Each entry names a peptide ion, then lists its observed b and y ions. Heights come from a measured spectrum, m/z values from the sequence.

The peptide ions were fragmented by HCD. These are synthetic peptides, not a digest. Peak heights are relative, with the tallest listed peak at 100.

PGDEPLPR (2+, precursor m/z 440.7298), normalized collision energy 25
155.081 16 b2
175.119 3 y1
241.658 1 y4++
270.108 25 b3
272.172 10 y2
363.693 1 y6++
385.256 3 y3
399.151 48 b4
482.309 100 y4
496.204 2 b5
609.288 4 b6
611.351 25 y5
706.341 1 b7
726.378 31 y6
783.400 75 y7

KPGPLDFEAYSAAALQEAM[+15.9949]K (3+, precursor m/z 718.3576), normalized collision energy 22
147.113 20 y1
294.148 10 y2
365.185 19 y3
368.189 6 y6++
494.228 22 y4
518.261 9 y10++
559.779 19 b10++
599.792 9 y11++
603.295 18 b11++
622.286 56 y5
635.311 19 y12++
638.814 19 b12++
674.333 48 b13++
709.851 100 b14++
735.371 60 y6
766.393 18 b15++
806.408 86 y7
830.422 8 b16++
877.445 62 y8
894.944 13 b17++
930.462 11 b18++
948.482 46 y9
955.488 20 b9
1003.980 11 b19++
1035.514 10 y10
1118.552 11 b10

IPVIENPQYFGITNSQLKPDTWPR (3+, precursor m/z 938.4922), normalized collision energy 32
175.119 8 y1
211.144 36 b2
272.172 16 y2
310.213 55 b3
423.297 11 b4
552.339 12 b5
559.299 51 y4
666.382 17 b6
671.349 7 y11++
674.326 4 y5
721.873 6 y12++
771.378 100 y6
778.415 5 y13++
806.926 10 y14++
880.460 18 y15++
891.493 8 b8
899.473 26 y7
961.992 19 y16++
1012.557 18 y8
1026.021 8 y17++
1054.557 5 b9
1074.547 77 y18++
1131.569 16 y19++
1140.616 9 y9
1196.090 13 y20++
1227.648 13 y10
1252.632 10 y21++
1258.647 5 b11
1302.166 8 y22++
1341.691 17 y11
1442.739 23 y12
1612.844 15 y14
1759.913 10 y15
1922.976 6 y16

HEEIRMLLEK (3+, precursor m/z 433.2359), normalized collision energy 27
147.113 48 y1
267.109 24 b2
276.155 9 y2
333.172 10 b5++
389.239 5 y3
395.236 2 y6++
396.151 17 b3
398.692 13 b6++
451.778 44 y7++
455.234 58 b7++
502.324 3 y4
509.235 3 b4
511.776 68 b8++
516.299 14 y8++
576.298 100 b9++
580.821 47 y9++
633.364 3 y5
789.465 1 y6
909.461 7 b7
1022.545 4 b8

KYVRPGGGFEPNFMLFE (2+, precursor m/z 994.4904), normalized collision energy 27
148.060 4 y1
292.166 1 b2
295.129 21 y2
391.234 2 b3
408.213 5 y3
539.253 4 y4
547.335 9 b4
594.812 1 b11++
651.833 10 b12++
686.322 1 y5
725.367 37 b13++
790.888 66 b14++
815.452 1 b8
847.430 100 b15++
897.417 10 y7
920.964 47 b16++
930.443 2 y16++
962.521 4 b9
1026.460 1 y8
1091.563 24 b10
1188.616 1 b11
1302.659 3 b12
1449.727 3 b13
1580.768 1 b14

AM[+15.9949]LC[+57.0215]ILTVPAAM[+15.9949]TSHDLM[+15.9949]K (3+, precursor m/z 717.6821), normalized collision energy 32
147.113 20 y1
219.080 74 b2
294.148 10 y2
332.164 31 b3
492.194 12 b4
497.720 4 y8++
522.259 7 y4
568.757 5 y10++
605.279 7 b5
617.284 100 y11++
659.318 6 y5
666.818 11 y12++
746.350 8 y6
773.884 15 y14++
830.426 5 y15++
847.398 7 y7
994.433 5 y8
1065.470 9 y9
1233.560 61 y11
1332.629 9 y12
1433.676 6 y13

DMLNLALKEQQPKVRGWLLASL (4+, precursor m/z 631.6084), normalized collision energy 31
132.102 100 y1
219.134 67 y2
247.075 51 b2
290.171 4 y3
360.159 8 b3
474.202 11 b4
722.092 13 y19+++
745.421 20 b19+++
748.441 27 y13++
759.440 6 y7
759.786 64 y20+++
769.100 46 b20+++
771.407 7 b7
798.110 46 b21+++
933.552 9 y16++
1117.628 7 b19++

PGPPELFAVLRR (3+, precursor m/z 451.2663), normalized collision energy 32
155.081 23 b2
175.119 16 y1
252.134 2 b3
307.708 2 y5++
437.785 9 y7++
502.306 8 y8++
550.832 100 y9++
599.359 31 y10++
627.870 100 y11++
761.478 2 y6
1100.657 4 y9

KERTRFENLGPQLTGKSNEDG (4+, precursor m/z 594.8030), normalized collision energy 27
191.066 15 y2
404.178 5 y8++
411.223 9 b10+++
443.574 6 b11+++
460.720 4 y9++
474.257 2 b7++
486.260 32 b12+++
523.955 7 b13+++
531.278 3 b8++
557.637 12 b14+++
573.275 4 y11++
587.820 6 b9++
616.331 63 b10++
664.857 3 b11++
686.368 5 b18+++
706.300 22 y7
728.886 100 b12++
729.382 77 b19+++
767.724 9 b20+++
785.428 29 b13++
807.348 34 y8
835.952 3 b14++
864.463 3 b15++
920.432 9 y9

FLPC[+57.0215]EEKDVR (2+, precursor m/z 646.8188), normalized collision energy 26
175.119 2 y1
261.160 5 b2
274.187 6 y2
468.216 2 y7++
516.743 100 y8++
573.285 4 y9++
775.394 2 y6
935.425 2 y7
1019.450 3 b8
1032.478 20 y8
1145.562 1 y9

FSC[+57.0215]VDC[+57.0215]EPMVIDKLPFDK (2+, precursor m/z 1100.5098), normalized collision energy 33
147.113 5 y1
235.108 5 b2
262.140 23 y2
395.138 21 b3
409.208 9 y3
494.207 5 b4
506.261 100 y4
609.234 9 b5
619.345 19 y5
651.860 5 y11++
747.440 19 y6
853.910 2 y14++
862.467 18 y7
898.307 7 b7
903.444 2 y15++
975.551 19 y8
983.460 5 y16++
1074.619 8 y9
1205.660 2 y10
1302.713 60 y11
1431.755 6 y12
1591.786 5 y13
1694.759 2 b14
1706.813 8 y14

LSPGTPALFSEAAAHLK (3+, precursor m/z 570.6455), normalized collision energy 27
147.113 3 y1
201.123 28 b2
260.197 4 y2
270.169 1 y5++
305.687 2 y6++
370.208 1 y7++
397.256 4 y3
413.725 10 y8++
456.245 1 b5
468.293 7 y4
487.259 9 y9++
539.330 13 y5
543.801 2 y10++
610.367 18 y6
624.335 1 b7
627.846 30 y12++
678.370 8 y13++
706.880 13 y14++
737.419 1 b8
739.410 11 y7
755.407 100 y15++
798.923 10 y16++
826.442 24 y8
973.510 12 y9
1086.594 2 y10
1157.631 1 y11
1254.684 6 y12

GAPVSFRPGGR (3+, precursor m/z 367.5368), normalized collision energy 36
129.066 18 b2
175.119 22 y1
193.611 6 y4++
226.119 1 b3
232.140 4 y2
271.662 4 y5++
289.162 10 y3
325.187 2 b4
345.196 11 y6++
386.215 96 y4
388.712 100 y7++
438.246 87 y8++
486.772 21 y9++
542.316 1 y5
689.384 2 y6
715.389 1 b7
776.416 2 y7
875.485 1 y8

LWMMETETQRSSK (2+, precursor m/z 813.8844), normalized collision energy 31
147.113 2 y1
234.145 4 y2
300.171 100 b2
321.177 2 y3
431.211 26 b3
477.278 5 y4
533.262 2 y9++
598.782 14 y10++
605.337 6 y5
664.303 38 y11++
691.294 2 b5
706.384 20 y6
757.342 27 y12++
792.342 2 b6
835.427 19 y7
936.474 49 y8
1065.517 46 y9
1196.558 64 y10
1327.598 79 y11
1480.656 2 b12